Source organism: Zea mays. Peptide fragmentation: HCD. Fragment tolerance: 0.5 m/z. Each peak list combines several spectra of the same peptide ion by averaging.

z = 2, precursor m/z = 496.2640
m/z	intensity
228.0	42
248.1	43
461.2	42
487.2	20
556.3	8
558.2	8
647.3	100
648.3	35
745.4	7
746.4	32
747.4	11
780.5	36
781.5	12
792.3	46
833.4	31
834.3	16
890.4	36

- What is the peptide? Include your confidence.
  TGSVWNVTK, probability 99%

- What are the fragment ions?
  228.0,b3-H2O
248.1,y2
461.2,y4
487.2,p-H2O++
647.3,y5
648.3,y5 iso1
746.4,y6
747.4,y6 iso1
833.4,y7
834.3,y7 iso1
890.4,y8

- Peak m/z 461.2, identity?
  What appears at m/z 461.2 is y4, namely the last 4 residues (NVTK), charge 1+.